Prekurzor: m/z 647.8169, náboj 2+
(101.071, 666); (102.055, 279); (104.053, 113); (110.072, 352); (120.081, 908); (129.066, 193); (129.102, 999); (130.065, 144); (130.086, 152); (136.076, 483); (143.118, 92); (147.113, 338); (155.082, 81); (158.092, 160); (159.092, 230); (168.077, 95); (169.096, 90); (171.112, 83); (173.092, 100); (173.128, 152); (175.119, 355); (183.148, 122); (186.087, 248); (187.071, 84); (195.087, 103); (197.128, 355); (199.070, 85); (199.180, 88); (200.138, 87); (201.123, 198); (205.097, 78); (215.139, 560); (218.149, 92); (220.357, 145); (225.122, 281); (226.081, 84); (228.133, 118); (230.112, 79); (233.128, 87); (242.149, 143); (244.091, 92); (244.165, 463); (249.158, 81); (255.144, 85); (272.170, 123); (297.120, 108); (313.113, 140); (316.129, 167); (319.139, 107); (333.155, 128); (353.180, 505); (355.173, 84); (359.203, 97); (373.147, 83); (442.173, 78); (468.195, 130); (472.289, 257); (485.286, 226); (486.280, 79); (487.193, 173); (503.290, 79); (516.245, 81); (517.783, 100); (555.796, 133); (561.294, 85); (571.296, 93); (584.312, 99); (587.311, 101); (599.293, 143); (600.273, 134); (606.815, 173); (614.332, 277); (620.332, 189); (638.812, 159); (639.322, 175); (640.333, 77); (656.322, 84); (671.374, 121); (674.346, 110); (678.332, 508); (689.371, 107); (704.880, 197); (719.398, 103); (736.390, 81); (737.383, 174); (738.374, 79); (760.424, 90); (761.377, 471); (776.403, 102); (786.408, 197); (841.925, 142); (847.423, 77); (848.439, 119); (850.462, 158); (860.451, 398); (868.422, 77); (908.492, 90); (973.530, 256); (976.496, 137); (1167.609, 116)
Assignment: QGFGNLPICM[Oxidation]AK
Estimated probability: 0.99
Elemental formula: C56H91N15O16S2 | Error: -1.3 ppm | Measured neutral mass: 1293.619 Da
Labelled peaks: y1 at 147.113 | y2 at 218.149 | y4 at 468.195 | y6 at 678.332 | b2 at 186.087 | b3 at 333.155 | y1-H2O at 129.102 | y1-NH3 at 130.086 | y2-H2O at 200.138 | y2-NH3 at 201.123 | y6-CH4SO at 614.332 | b2-H2O at 168.077 | b3-NH3 at 316.129 | b4-NH3 at 373.147 | b5-NH3 at 487.193 | b6-H2O at 599.293 | b6-NH3 at 600.273 | a1 at 101.071 | a2 at 158.092 | p-H2O²⁺ at 638.812 | int FGN at 319.139 | immonium M at 104.053 | immonium F at 120.081

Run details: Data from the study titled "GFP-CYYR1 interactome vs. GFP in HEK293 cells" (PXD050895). Sample species: Homo sapiens. Enzymatic digestion was performed using trypsin. Measured on Q Exactive HF-X (HCD).